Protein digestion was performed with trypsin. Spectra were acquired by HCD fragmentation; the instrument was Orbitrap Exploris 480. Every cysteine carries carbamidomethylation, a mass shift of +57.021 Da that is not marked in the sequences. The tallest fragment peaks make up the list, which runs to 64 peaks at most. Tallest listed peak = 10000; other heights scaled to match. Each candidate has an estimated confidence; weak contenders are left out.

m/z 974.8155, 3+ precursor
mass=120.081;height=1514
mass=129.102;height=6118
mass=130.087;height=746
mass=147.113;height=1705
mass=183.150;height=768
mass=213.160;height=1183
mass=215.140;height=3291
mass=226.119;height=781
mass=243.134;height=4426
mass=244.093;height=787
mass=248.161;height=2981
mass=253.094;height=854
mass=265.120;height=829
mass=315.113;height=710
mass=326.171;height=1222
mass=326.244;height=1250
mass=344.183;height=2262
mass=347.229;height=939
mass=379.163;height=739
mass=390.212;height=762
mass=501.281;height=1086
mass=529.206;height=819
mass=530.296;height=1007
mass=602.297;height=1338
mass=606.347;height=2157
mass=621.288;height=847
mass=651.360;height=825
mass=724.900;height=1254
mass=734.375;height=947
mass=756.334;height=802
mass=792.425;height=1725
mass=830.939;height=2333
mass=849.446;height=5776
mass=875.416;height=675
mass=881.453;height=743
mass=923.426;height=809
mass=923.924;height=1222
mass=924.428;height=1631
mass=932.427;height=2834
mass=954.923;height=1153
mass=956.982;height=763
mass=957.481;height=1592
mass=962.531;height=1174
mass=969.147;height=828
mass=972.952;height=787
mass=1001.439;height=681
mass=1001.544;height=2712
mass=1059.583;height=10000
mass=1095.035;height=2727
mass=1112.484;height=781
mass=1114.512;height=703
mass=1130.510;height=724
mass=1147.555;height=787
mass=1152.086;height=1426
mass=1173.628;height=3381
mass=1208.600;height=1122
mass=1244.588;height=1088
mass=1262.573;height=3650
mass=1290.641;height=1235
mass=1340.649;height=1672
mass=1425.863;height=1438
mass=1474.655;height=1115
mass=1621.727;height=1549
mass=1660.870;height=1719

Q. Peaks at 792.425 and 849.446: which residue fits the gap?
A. Observed difference: 57.021. Matching residue: glycine (G). Residue mass: 57.021.

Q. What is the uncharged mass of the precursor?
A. It is 2921.425 Da, since (m/z − 1.00728) × 3 gives that value.

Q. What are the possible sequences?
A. LETYNIFEHDPDFKNPIGWSTAVTK
ID confidence: near certain, 99%
Alternative assignments: none

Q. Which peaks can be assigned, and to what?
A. 120.081 immonium F; 129.102 y_1-H2O+; 130.087 y_1-NH3+; 147.113 y_1+; 215.140 a_2+; 243.134 b_2+; 248.161 y_2+; 253.094 internal HD; 265.120 internal TY; 326.171 b_3-H2O+; 344.183 b_3+; 347.229 y_3+; 379.163 internal TYN; 390.212 internal FKN; 529.206 internal FEHD; 530.296 y_10++; 602.297 internal PDFKN; 606.347 y_6+; 621.288 b_5+; 651.360 y_12++; 724.900 y_13++; 734.375 b_6+; 792.425 y_7+; 830.939 y_15++; 849.446 y_8+; 875.416 b_14++; 923.426 b_15-H2O++; 923.924 b_15-NH3++; 924.428 b_15-NH3++ M+1; 932.427 b_15++; 956.982 y_17++; 957.481 y_17++ M+1; 962.531 y_9+; 969.147 prec-NH3+++; 1059.583 y_10+; 1095.035 y_19++; 1130.510 b_9-NH3+; 1147.555 b_9+; 1173.628 y_11+; 1208.600 y_21++; 1244.588 b_21-NH3++; 1262.573 b_10+; 1340.649 y_23++; 1474.655 b_12+; 1621.727 b_13+; 1660.870 y_15+

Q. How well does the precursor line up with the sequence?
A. A theoretical m/z of 974.8151 puts the error at +0.4 ppm.